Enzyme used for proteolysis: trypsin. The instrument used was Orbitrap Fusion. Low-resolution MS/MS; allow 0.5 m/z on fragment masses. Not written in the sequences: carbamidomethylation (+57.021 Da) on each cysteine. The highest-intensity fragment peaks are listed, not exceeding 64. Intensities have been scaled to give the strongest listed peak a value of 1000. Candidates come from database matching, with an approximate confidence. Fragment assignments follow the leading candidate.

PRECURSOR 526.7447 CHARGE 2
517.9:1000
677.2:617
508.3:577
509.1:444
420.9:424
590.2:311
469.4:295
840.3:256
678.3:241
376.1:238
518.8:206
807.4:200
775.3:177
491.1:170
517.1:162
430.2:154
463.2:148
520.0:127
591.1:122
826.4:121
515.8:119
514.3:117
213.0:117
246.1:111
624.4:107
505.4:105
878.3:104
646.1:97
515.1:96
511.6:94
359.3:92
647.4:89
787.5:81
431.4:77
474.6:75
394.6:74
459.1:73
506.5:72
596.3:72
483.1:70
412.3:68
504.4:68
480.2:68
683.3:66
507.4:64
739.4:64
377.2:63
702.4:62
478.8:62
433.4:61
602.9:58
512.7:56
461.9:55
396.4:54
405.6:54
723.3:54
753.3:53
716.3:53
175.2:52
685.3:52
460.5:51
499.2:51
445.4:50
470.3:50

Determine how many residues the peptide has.
Residues: 9.

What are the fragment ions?
mz,ion
175.2,y1
246.1,y2
359.3,y3
430.2,y4
590.2,y5
677.2,y6
840.3,y7
420.9,y7++
469.4,y8++
213.0,b2
376.1,b3
463.2,b4
807.4,b7
878.3,b8
517.9,precursor-H2O++
377.2,b3 isotope
591.1,y5 isotope
678.3,y6 isotope

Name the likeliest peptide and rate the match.
DPYSCAIAR (almost certain, 99%)